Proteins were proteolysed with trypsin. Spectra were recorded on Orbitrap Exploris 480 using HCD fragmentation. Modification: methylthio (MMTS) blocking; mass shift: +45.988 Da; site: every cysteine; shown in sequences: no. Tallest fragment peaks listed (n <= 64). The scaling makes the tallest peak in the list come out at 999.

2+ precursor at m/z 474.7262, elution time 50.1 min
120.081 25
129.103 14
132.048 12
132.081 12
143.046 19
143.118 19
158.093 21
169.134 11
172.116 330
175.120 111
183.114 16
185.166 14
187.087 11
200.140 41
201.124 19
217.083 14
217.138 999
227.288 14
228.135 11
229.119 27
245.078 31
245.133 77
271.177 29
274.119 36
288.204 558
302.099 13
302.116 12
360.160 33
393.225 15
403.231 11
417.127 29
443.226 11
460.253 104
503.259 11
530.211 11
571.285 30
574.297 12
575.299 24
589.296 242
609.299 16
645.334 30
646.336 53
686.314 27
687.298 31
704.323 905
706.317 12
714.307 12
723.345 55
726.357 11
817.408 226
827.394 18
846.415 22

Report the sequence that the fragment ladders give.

The precursor ion (m/z 474.7262, charge 2+) has a neutral mass of 947.438 Da.

y ladder, starting at 19.018 for water plus a proton, read from the C-terminus:
y1 175.120: +156.102 = R
y2 288.204: +113.084 = L/I
y3 403.231: +115.027 = D
y4 460.253: +57.022 = G
y5 589.296: +129.043 = E
y6 704.323: +115.027 = D
y7 817.408: +113.085 = L/I
The whole peptide (MH+) lies 131.04 above the last y ion, matching M

b series | from N-terminus | start H+ (1.007):
b2 245.133: +244.126 = a gap consistent with F + P, or L/I + M
b3 360.160: +115.027 = D

MIDEGDLR matches; calculated mass 947.438 Da. Telling L from I takes more than these masses.

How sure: secure
Fragment assignments: 217.138 a2 | 704.323 y6 | 288.204 y2 | 589.296 y5 | 817.408 y7 | 175.120 y1 | 460.253 y4 | 245.133 b2 | 360.160 b3 | 687.298 y6-NH3 | 245.078 int. DE | 571.285 y5-H2O | 417.127 int. DEGD | 271.177 y2-NH3 | 686.314 y6-H2O | 229.119 int. ID | 158.093 y1-NH3 | 201.124 int. ID-CO | 217.083 int. DE-CO | 302.099 int. DEG | 443.226 y4-NH3 | 403.231 y3